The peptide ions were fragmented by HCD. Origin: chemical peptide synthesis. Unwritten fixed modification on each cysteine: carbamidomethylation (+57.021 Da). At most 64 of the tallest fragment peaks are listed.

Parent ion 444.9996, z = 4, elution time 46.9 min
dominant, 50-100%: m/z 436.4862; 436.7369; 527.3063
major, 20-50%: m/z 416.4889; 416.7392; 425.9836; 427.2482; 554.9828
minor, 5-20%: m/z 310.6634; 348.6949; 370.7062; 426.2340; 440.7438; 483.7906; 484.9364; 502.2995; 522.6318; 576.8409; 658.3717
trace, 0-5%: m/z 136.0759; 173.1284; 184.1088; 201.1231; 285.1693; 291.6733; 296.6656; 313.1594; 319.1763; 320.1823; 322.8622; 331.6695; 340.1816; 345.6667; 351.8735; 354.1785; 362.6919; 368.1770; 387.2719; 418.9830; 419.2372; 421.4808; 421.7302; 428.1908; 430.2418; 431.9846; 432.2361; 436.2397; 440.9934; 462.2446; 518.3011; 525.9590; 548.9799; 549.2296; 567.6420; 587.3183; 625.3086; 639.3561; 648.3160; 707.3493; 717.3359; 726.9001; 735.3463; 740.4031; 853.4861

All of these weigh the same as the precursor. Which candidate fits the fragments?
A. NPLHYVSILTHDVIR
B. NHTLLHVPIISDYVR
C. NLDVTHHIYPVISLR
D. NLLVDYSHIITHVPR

The answer is A. Matches among the b and y ions: 23 for A, 1 for B, 1 for C and 1 for D.

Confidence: high
Fragment matches: 527.31: y9++; 427.25: y7++; 554.98: y14+++; 416.49: y14++++; 416.74: y14++++ isotope; 483.79: y8++; 522.63: y13+++; 370.71: y6++; 484.94: y12+++; 440.74: precursor-NH3++++; 576.84: y10++; 502.30: y4; 658.37: y11++; 351.87: y9+++; 320.18: y5++; 440.99: precursor-NH3++++ isotope; 518.30: y9-H2O++; 639.36: y5; 740.40: y6; 625.31: b5; 173.13: internal SI-CO; 322.86: y8+++; 726.90: y12++; 136.08: imm Y; 354.18: b6-NH3++; 462.24: b4; 201.12: internal SI; 184.11: a2; 853.49: y7; 707.35: b6-NH3; 313.16: b5++; 387.27: y3; 362.69: b6++; 285.17: y7+++